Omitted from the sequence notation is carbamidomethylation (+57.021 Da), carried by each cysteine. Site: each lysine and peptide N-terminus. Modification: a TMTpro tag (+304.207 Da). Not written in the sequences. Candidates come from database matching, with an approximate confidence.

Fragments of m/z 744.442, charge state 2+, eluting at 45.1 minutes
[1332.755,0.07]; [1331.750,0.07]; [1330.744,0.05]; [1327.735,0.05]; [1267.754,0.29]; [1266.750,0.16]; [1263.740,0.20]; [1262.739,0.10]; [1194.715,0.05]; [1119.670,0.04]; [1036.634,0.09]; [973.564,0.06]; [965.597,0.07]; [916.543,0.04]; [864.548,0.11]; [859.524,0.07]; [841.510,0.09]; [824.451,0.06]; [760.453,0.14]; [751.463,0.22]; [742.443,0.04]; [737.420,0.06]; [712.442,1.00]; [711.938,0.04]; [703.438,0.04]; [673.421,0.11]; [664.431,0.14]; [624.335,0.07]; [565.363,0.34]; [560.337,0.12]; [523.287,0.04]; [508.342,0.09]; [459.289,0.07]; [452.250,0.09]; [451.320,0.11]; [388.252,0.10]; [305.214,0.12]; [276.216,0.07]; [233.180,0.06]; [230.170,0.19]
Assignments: 451.320 is y1 +K | 508.342 is y2 +G | 565.363 is y3 +G | 664.431 is y4 +V | 751.463 is y5 +S | 864.548 is y6 +L | 965.597 is y7 +T | 1036.634 is y8 +A | 452.250 is b1 +M(ox) | 523.287 is b2 +A | 624.335 is b3 +T | 737.420 is b4 +L | 824.451 is b5 +S | 459.289 is b2-CH4SO | 560.337 is b3-CH4SO | 673.421 is b4-CH4SO | 760.453 is b5-CH4SO | 859.524 is b6-CH4SO | 916.543 is b7-CH4SO | 973.564 is b8-CH4SO | 712.442 is p-CH4SO 2+ | 305.214 is whole tag
Candidate sequences: {"M(ox)ATLSVGGK": 0.99}
Modifications: oxidation on M1
Elemental formula: C52[13C]14H116N12[15N]4O19S
Monoisotopic mass: 1486.8674 Da
Backbone bonds with an ion: 8 of 8
From protein: Large ribosomal subunit protein uL3m (MRPL3, P09001)
Location: 142-150
Precursor neutral mass: 1486.869 Da

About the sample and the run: Sample details: organism: Homo sapiens; influenza A virus; strain: A549; material: cells; fraction: F14. Enzyme: trypsin. Ion dissociation was performed by HCD.